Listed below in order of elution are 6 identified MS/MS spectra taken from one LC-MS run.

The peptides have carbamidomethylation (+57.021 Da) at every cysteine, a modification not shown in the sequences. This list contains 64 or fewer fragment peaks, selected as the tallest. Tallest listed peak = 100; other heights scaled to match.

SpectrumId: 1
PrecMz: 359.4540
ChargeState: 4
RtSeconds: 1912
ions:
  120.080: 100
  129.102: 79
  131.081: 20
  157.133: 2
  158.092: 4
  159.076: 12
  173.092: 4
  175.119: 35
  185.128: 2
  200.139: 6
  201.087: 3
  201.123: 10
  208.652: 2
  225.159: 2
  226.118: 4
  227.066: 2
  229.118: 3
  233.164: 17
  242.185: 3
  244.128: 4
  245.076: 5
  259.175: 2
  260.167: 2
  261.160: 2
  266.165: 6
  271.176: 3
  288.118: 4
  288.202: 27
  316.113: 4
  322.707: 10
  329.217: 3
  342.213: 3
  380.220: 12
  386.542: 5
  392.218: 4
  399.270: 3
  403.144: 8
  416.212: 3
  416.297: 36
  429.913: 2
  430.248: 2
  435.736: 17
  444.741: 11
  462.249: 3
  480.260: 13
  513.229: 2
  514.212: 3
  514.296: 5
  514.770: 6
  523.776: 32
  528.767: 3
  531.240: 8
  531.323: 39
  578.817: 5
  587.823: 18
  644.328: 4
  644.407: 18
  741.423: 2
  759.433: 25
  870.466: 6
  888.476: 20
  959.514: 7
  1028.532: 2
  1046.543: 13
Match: FIKSAEDLDKLR (0.99)
Marked peaks: 120.080 -> immonium F; 131.081 -> internal SA-CO; 158.092 -> y1-NH3; 159.076 -> internal SA; 173.092 -> internal AE-CO; 175.119 -> y1; 200.139 -> y3-NH3²⁺; 201.087 -> internal AE; 201.123 -> internal DL-CO; 208.652 -> y3²⁺; 227.066 -> internal ED-H2O; 229.118 -> internal DL; 233.164 -> a2; 242.185 -> internal IK; 244.128 -> internal DK; 245.076 -> internal ED; 261.160 -> b2; 266.165 -> y4²⁺; 271.176 -> y2-NH3; 288.118 -> internal SAE; 288.202 -> y2; 316.113 -> internal AED; 322.707 -> y5²⁺; 329.217 -> internal IKS; 380.220 -> y6²⁺; 392.218 -> y10³⁺; 399.270 -> y3-NH3; 403.144 -> internal SAED; 416.212 -> internal KSAE; 416.297 -> y3; 429.913 -> y11³⁺; 430.248 -> y11³⁺ iso1; 435.736 -> y7-H2O²⁺; 444.741 -> y7²⁺; 480.260 -> y8²⁺; 514.296 -> y4-NH3; 514.770 -> y9-H2O²⁺; 523.776 -> y9²⁺; 531.323 -> y4; 578.817 -> y10-H2O²⁺; 587.823 -> y10²⁺; 644.407 -> y5; 741.423 -> y6-H2O; 759.433 -> y6; 870.466 -> y7-H2O; 888.476 -> y7; 959.514 -> y8; 1028.532 -> y9-H2O; 1046.543 -> y9

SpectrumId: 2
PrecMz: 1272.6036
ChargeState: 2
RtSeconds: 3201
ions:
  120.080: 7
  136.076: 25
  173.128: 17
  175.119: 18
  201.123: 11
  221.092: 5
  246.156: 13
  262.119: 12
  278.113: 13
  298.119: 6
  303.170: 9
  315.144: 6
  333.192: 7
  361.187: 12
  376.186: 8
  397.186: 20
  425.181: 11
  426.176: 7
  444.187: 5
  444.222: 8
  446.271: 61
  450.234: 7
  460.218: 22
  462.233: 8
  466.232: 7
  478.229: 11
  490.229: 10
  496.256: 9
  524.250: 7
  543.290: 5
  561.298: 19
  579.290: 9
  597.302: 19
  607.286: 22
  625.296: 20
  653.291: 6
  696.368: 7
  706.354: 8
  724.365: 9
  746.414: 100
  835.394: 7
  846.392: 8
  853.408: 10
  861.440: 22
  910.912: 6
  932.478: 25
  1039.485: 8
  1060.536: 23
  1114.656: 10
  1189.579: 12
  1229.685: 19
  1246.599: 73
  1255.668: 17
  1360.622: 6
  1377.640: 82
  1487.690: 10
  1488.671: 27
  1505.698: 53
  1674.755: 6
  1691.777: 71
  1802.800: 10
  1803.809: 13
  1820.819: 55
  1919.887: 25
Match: SLYGGFVEWQMGEQADGKDSIAR (0.99)
Marked peaks: 120.080 -> immonium F; 136.076 -> immonium Y; 173.128 -> a2; 175.119 -> y1; 201.123 -> b2; 221.092 -> internal YG; 246.156 -> y2; 262.119 -> internal GGF; 278.113 -> internal YGG; 315.144 -> internal WQ; 361.187 -> internal GGFV; 376.186 -> internal FVE; 425.181 -> internal YGGF; 426.176 -> internal EWQ-H2O; 444.187 -> internal EWQ; 446.271 -> y4; 450.234 -> a5; 460.218 -> b5-H2O; 478.229 -> b5; 543.290 -> y5-H2O; 561.298 -> y5; 597.302 -> a6; 607.286 -> b6-H2O; 625.296 -> b6; 696.368 -> a7; 706.354 -> b7-H2O; 724.365 -> b7; 746.414 -> y7; 835.394 -> b8-H2O; 846.392 -> y15²⁺; 853.408 -> b8; 861.440 -> y8; 910.912 -> y16²⁺; 932.478 -> y9; 1039.485 -> b9; 1060.536 -> y10; 1189.579 -> y11; 1246.599 -> y12; 1360.622 -> y13-NH3; 1377.640 -> y13; 1487.690 -> y14-H2O; 1488.671 -> y14-NH3; 1505.698 -> y14; 1674.755 -> y15-NH3; 1691.777 -> y15; 1802.800 -> y16-H2O; 1803.809 -> y16-H2O iso1; 1820.819 -> y16; 1919.887 -> y17

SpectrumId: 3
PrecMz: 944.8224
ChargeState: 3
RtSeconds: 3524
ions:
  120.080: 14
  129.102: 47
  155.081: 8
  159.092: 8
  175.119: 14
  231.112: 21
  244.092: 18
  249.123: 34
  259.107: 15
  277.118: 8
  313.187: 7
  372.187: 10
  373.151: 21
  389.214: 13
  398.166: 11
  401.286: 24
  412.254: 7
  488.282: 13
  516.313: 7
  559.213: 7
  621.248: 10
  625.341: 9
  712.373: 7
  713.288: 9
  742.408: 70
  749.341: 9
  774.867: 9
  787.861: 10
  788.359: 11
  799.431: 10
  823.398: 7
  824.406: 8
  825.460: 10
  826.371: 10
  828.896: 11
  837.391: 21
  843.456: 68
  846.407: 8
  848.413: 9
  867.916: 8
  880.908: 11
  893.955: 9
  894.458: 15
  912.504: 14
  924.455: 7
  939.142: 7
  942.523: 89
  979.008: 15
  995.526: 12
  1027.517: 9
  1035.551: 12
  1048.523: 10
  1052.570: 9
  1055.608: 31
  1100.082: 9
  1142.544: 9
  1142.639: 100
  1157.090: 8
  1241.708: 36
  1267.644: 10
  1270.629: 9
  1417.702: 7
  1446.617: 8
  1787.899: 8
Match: [Carbamyl]-KQDEWIKFDDDKVSIVTPEDILR (0.90)
Marked peaks: 120.080 -> immonium F; 159.092 -> immonium W; 175.119 -> y1; 244.092 -> internal QD; 398.166 -> b3-NH3; 401.286 -> y3; 516.313 -> y4; 559.213 -> internal QDEW; 713.288 -> b5-NH3; 742.408 -> y6; 787.861 -> b12-NH3²⁺; 788.359 -> b12-NH3²⁺ iso1; 826.371 -> b6-NH3; 837.391 -> b13-NH3²⁺; 843.456 -> y7; 880.908 -> b14-NH3²⁺; 939.142 -> parent-NH3³⁺; 942.523 -> y8; 995.526 -> y17²⁺; 1055.608 -> y9; 1142.639 -> y10; 1241.708 -> y11; 1446.617 -> b11-NH3

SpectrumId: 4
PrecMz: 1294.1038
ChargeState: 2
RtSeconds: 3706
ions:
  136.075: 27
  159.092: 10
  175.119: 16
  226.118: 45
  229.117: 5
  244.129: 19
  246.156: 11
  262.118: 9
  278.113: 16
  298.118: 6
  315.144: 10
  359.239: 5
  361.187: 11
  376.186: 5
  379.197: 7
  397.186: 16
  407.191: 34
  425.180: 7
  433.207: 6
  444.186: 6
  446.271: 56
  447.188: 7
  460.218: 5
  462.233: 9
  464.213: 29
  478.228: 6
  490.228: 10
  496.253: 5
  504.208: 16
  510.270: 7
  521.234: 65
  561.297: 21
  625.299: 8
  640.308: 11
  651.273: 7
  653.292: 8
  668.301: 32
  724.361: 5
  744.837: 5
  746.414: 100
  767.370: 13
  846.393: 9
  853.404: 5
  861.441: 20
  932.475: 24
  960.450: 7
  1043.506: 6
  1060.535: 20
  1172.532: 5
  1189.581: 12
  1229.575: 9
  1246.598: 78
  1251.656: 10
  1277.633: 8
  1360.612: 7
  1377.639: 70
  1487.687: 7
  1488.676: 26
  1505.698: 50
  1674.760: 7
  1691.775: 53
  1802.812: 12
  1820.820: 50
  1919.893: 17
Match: [Carbamyl]-SLYGGFVEWQMGEQADGKDSIAR (0.99)
Marked peaks: 136.075 -> immonium Y; 159.092 -> immonium W; 175.119 -> y1; 226.118 -> b2-H2O; 229.117 -> internal VE; 244.129 -> b2; 246.156 -> y2; 262.118 -> internal GGF; 278.113 -> internal YGG; 315.144 -> internal WQ; 359.239 -> y3; 361.187 -> internal GGFV; 376.186 -> internal FVE; 379.197 -> a3; 407.191 -> b3; 425.180 -> internal YGGF; 433.207 -> internal GFVE; 444.186 -> internal EWQ; 446.271 -> y4; 464.213 -> b4; 521.234 -> b5; 561.297 -> y5; 640.308 -> a6; 668.301 -> b6; 744.837 -> y14-NH3²⁺; 746.414 -> y7; 767.370 -> b7; 846.393 -> y15²⁺; 861.441 -> y8; 932.475 -> y9; 960.450 -> y17²⁺; 1043.506 -> y10-NH3; 1060.535 -> y10; 1172.532 -> y21²⁺; 1189.581 -> y11; 1229.575 -> y12-NH3; 1246.598 -> y12; 1360.612 -> y13-NH3; 1377.639 -> y13; 1487.687 -> y14-H2O; 1488.676 -> y14-NH3; 1505.698 -> y14; 1674.760 -> y15-NH3; 1691.775 -> y15; 1802.812 -> y16-H2O; 1820.820 -> y16; 1919.893 -> y17

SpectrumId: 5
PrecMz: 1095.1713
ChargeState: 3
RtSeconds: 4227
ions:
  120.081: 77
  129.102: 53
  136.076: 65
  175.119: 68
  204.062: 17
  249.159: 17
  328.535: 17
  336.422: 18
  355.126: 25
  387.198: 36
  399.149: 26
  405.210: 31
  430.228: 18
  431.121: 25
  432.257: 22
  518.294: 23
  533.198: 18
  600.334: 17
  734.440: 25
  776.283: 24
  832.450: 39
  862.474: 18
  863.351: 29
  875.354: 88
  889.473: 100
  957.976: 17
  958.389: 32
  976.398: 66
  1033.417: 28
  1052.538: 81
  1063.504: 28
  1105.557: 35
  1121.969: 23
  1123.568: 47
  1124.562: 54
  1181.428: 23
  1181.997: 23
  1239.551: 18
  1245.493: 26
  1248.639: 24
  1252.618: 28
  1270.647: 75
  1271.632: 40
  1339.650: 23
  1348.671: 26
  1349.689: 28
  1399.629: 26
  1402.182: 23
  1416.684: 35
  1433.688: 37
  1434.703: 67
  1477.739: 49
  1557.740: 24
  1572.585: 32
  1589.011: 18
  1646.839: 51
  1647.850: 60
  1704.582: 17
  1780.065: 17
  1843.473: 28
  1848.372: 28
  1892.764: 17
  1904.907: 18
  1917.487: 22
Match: [Carbamyl]-ANSGCKDVTGPDEESFLYFAYGSNLLTER (0.90)
Marked peaks: 120.081 -> immonium F; 136.076 -> immonium Y; 175.119 -> y1; 387.198 -> y3-H2O; 399.149 -> internal GPDE; 405.210 -> y3; 518.294 -> y4; 832.450 -> y7; 875.354 -> b8; 889.473 -> y8; 958.389 -> b9-H2O; 976.398 -> b9; 1033.417 -> b10; 1052.538 -> y9; 1105.557 -> y10-H2O; 1123.568 -> y10; 1124.562 -> y10 iso1; 1245.493 -> b12; 1252.618 -> y11-H2O; 1270.647 -> y11; 1416.684 -> y12-NH3; 1433.688 -> y12

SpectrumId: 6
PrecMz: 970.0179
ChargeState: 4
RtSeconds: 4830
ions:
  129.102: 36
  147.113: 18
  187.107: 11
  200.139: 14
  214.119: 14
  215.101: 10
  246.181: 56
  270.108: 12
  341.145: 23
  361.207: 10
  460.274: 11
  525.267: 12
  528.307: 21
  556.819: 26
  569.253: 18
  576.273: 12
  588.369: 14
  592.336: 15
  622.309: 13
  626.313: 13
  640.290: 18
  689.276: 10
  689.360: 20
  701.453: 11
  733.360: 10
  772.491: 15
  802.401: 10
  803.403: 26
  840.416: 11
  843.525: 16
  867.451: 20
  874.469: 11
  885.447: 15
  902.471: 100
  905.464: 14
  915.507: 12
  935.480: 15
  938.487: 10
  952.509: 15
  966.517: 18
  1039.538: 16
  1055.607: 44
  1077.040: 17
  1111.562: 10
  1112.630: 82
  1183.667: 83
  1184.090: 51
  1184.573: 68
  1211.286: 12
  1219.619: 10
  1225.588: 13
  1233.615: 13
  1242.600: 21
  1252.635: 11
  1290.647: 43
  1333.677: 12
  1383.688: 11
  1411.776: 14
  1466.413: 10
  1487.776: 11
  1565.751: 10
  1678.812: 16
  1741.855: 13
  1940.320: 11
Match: KQGFDLNVPGGEIDASLKAPDVDVNIAGPDAALKVDVK isolated at M+1 (0.90)
Marked peaks: 129.102 -> y1-H2O; 147.113 -> y1; 187.107 -> internal DV-CO; 200.139 -> internal KA; 214.119 -> internal NV; 215.101 -> internal DV; 246.181 -> y2; 270.108 -> internal GPD; 341.145 -> internal PGGE; 361.207 -> y3; 460.274 -> y4; 528.307 -> y10²⁺; 556.819 -> y11²⁺; 569.253 -> internal PGGEID; 576.273 -> b5; 588.369 -> y5; 592.336 -> y12²⁺; 640.290 -> internal PDVDVN; 689.360 -> b6; 701.453 -> y6; 772.491 -> y7; 803.403 -> b7; 843.525 -> y8; 885.447 -> b8-NH3; 902.471 -> b8; 935.480 -> b18²⁺; 1055.607 -> y10; 1077.040 -> b21²⁺; 1112.630 -> y11; 1183.667 -> y12; 1184.090 -> b23²⁺; 1225.588 -> b12-NH3; 1233.615 -> b24²⁺; 1242.600 -> b12; 1290.647 -> b25²⁺; 1487.776 -> y30²⁺; 1741.855 -> b17

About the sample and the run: Organism: Homo sapiens. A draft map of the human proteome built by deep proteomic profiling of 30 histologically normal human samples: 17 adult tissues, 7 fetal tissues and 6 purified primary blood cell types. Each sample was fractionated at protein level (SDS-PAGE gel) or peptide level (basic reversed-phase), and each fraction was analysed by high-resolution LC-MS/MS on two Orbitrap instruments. The digestion used trypsin. Spectra were acquired by HCD fragmentation.